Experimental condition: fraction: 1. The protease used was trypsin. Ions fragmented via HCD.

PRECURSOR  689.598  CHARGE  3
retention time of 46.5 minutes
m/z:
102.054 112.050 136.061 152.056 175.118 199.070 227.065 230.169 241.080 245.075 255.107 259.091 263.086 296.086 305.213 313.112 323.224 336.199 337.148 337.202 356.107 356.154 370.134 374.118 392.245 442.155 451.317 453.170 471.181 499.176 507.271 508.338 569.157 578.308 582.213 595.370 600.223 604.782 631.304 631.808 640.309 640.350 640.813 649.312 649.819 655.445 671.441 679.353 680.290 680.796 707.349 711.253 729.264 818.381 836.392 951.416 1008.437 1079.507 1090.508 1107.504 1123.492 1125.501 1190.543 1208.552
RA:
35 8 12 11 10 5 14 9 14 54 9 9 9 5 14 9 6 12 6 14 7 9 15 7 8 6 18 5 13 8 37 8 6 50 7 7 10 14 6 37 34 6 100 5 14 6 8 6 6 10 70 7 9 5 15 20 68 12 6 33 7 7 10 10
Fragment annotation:
263.086: y2 +ED
392.245: b1 +[TMTpro]-S
507.271: b2 +D
578.308: b3 +A
707.349: b4 +E
836.392: b5 +E
951.416: b6 +D
1008.437: b7 +G
1107.504: b8 +V
1208.552: b9 +T
245.075: y2-H2O
374.118: y3-H2O
818.381: b5-H2O
1190.543: b9-H2O
679.353: a4
1079.507: a8
102.054: imm. E
305.213: intact tag
Matches:
- [TMTpro]-SDAEEDGVTGS[Phospho]QDEED (0.99)
Mods: a TMTpro tag on the N-terminus and phosphorylation on S11
Elemental formula: C71[13C]7H121N18[15N]2O43P
Bonds covered: 10 of 15
Cleavage: one end was not made by the enzyme
Order not shown by the fragments: G10-E14, E15-D16